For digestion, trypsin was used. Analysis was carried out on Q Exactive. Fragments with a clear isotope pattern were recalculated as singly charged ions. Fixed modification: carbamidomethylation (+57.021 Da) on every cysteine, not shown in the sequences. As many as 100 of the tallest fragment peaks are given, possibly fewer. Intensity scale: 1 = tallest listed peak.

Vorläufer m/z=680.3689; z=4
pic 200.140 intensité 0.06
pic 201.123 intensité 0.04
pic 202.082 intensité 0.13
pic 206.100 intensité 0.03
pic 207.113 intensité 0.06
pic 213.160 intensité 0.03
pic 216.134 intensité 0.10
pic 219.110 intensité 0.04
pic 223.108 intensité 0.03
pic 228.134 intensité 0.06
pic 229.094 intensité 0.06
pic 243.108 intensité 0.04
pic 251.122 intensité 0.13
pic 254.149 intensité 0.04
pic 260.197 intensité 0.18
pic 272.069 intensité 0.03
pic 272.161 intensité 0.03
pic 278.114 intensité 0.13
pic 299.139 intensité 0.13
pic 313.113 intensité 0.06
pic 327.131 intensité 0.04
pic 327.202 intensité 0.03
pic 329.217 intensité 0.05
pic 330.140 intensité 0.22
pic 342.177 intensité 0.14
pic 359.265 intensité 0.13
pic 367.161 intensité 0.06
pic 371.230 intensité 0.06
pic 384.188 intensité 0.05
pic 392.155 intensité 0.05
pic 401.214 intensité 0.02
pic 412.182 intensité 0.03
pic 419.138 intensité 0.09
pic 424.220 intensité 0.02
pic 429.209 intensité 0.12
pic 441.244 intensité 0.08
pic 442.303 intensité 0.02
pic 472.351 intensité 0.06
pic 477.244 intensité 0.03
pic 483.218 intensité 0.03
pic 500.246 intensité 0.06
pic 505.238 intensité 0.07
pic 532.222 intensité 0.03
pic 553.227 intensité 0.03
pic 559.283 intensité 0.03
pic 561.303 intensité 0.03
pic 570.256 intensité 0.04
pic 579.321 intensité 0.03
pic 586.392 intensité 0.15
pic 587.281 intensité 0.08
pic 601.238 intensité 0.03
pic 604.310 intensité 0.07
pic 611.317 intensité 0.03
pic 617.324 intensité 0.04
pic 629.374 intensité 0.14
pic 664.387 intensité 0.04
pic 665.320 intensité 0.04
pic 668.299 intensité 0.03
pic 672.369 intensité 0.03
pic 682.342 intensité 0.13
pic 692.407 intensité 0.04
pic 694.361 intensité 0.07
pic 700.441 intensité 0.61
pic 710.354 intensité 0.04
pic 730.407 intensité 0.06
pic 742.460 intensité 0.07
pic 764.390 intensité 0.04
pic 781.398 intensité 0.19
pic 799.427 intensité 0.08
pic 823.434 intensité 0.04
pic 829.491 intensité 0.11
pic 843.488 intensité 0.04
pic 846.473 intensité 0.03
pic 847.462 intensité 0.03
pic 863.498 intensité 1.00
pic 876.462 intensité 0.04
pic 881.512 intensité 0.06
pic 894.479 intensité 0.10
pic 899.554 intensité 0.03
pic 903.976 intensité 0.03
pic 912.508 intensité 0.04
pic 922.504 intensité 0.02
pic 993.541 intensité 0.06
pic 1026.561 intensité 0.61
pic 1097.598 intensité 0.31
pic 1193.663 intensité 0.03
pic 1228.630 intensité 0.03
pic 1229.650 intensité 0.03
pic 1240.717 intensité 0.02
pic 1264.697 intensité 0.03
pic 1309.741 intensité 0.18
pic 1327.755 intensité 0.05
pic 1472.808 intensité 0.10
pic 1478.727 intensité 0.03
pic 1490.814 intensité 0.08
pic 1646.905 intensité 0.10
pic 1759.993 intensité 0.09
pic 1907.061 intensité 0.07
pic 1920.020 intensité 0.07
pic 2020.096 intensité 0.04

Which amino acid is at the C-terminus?
Residue: lysine (K).

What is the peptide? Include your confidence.
- SNQVASLVISKLSYMAYYNNLVLK [99%]

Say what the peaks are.
y2	260.197
y3	359.265
y4	472.351
y5	586.392
y6	700.441
y7	863.498
y8	1026.561
y9	1097.598
y10	1228.630
y12	1478.727
y15^2+	903.976
y16	1920.020
b2	202.082
b3	330.140
b4	429.209
b5	500.246
b6	587.281
b8	799.427
b9	912.508
b12	1240.717
b13	1327.755
b13^2+	664.387
b14	1490.814
y7-17	846.473
b3-17	313.113
b4-17	412.182
b5-17	483.218
b6-17	570.256
b13-18	1309.741
b14-18	1472.808
a4	401.214
a6	559.283
internal QV-28	200.140
internal SL	201.123
internal LV	213.160
internal SK	216.134
internal QV	228.134
internal NN	229.094
internal NQ	243.108
internal ASL-18	254.149
internal ASL	272.161
internal YN	278.114
internal YY-28	299.139
internal YY	327.131
internal NLV	327.202
internal ISK	329.217
internal NQV	342.177
internal VASL	371.230
internal YNN	392.155
internal NNLV	441.244
internal ISKL	442.303
internal YNNL	505.238

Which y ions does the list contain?
y2, y3, y4, y5, y6, y7, y8, y9, y10, y12, y15 and y16.

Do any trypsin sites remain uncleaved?
The enzyme failed to cut after K11, giving a count of 1.

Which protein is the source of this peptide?
Vitellogenin (NEMVEDRAFT_v1g205229, A7S177), residues 666 to 689.

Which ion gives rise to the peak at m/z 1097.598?
m/z 1097.598 corresponds to y9, i.e. the last 9 residues (AYYNNLVLK), charge 1+.